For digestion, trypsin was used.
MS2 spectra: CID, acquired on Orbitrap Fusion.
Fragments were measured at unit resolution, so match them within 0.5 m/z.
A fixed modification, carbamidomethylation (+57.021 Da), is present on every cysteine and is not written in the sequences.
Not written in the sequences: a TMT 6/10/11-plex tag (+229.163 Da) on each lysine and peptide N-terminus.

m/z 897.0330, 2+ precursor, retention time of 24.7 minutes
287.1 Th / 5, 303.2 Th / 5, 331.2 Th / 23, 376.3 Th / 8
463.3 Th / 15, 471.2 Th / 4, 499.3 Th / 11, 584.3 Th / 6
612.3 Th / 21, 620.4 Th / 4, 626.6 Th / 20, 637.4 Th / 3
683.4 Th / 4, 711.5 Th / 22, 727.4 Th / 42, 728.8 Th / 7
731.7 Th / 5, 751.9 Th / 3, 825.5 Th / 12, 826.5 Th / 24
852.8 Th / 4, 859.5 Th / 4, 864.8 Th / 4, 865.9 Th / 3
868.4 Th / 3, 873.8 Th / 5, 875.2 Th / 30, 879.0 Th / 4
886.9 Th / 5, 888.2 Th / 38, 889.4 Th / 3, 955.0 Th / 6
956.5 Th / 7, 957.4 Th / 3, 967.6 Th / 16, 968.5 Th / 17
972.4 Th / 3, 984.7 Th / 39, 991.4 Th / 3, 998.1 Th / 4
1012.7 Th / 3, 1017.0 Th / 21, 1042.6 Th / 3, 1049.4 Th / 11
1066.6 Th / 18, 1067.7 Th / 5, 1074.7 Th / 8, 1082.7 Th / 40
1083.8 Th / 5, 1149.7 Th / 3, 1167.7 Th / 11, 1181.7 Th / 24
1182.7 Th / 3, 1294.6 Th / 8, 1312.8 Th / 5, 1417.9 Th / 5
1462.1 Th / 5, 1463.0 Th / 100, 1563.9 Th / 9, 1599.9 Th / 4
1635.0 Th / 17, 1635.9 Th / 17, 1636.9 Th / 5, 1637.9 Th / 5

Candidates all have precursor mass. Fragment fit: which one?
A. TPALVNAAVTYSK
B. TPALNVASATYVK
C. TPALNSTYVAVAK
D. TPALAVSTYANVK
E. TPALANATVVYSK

Choose A, TPALVNAAVTYSK. Matched b and y ions by option: 21 for A, 13 for B, 11 for C, 10 for D and 14 for E.

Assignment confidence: very strong
Labelled peaks:
a1	303.2
b1	331.2
y1	376.3
y2	463.3
a3	471.2
b3	499.3
a4	584.3
b4	612.3
y3	626.6
b5	711.5
y4	727.4
b6	825.5
y5	826.5
p-H2O²⁺	888.2
b8	967.6
y7	968.5
b9	1066.6
b9 M+1	1067.7
y8	1082.7
y8 M+1	1083.8
b10-H2O	1149.7
b10	1167.7
y9	1181.7
y9 M+1	1182.7
y10	1294.6
b11-H2O	1312.8
b12	1417.9
y12	1463.0